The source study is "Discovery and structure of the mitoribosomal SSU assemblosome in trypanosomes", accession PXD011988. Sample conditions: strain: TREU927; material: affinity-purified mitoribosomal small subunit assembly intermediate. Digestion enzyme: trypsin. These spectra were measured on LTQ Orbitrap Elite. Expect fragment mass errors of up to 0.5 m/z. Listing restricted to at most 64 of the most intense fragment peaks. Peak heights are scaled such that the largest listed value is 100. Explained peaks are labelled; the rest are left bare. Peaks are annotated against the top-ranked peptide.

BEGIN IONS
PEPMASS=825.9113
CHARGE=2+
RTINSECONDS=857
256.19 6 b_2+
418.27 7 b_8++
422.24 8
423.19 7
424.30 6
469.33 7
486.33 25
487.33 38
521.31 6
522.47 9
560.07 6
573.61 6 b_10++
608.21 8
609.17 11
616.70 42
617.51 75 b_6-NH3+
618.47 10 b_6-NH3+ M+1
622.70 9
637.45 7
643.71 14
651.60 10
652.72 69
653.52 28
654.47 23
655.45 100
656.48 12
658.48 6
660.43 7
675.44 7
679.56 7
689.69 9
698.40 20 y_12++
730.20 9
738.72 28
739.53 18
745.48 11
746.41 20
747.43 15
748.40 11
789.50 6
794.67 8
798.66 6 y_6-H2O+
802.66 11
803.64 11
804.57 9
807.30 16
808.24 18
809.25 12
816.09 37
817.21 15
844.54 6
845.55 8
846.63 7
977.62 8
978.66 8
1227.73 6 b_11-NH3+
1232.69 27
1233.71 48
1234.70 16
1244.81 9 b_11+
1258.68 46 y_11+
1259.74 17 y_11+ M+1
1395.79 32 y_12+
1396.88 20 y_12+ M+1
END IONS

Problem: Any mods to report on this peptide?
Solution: No modifications to list.

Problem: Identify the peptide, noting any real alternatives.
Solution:
1. VRHPSGSNYFVMTR 99%

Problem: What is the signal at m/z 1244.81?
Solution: The annotation at m/z 1244.81 is b_11+, which stands for the first 11 residues (VRHPSGSNYFV), charge 1+.

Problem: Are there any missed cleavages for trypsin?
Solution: 1, located after R2.

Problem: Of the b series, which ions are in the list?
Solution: b2, b8, b10 and b11.